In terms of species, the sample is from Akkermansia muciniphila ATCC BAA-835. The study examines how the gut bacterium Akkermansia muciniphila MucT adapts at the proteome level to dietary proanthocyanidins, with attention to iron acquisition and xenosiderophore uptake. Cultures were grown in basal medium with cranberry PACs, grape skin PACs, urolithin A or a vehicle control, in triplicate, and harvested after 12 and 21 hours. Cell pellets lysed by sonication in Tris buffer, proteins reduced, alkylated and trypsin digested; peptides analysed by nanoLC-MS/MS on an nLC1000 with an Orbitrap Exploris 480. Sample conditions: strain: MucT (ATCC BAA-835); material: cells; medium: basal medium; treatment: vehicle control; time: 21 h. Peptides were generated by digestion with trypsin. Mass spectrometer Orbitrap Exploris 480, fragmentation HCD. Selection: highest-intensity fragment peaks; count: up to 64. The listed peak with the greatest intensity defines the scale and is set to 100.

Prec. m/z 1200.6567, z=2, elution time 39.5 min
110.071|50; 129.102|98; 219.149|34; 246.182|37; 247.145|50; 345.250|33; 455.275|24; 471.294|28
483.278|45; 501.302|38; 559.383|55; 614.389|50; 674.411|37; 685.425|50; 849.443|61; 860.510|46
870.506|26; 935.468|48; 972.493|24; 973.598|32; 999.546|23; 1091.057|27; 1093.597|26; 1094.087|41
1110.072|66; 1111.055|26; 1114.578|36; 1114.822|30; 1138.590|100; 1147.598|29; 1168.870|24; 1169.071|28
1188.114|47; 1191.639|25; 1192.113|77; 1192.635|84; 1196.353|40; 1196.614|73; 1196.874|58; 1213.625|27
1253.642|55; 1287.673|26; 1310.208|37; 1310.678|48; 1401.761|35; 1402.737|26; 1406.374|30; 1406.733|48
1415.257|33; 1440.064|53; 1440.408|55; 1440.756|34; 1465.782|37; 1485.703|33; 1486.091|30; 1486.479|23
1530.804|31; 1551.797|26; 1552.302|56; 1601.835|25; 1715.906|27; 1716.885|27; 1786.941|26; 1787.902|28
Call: TLKSALANAENNAELSVDTLVVK
Assignment confidence: confident
Modified residues: none
Calculated mass: 2399.2908 Da
Error: +3.4 ppm
Bond coverage: 13 of 22
Organism: Akkermansia muciniphila
Measured neutral mass: 2399.299 Da
Marked peaks: 129.102 is y1-18, 246.182 is y2, 345.250 is y3, 501.302 is b5, 559.383 is y5, 614.389 is b6, 674.411 is y6, 685.425 is b7, 849.443 is y16-18(2+), 860.510 is y8, 870.506 is b9, 973.598 is y9, 999.546 is b10, 1093.597 is y21(2+), 1191.639 is prec-18(2+), 1401.761 is y13, 1530.804 is y14, 1601.835 is y15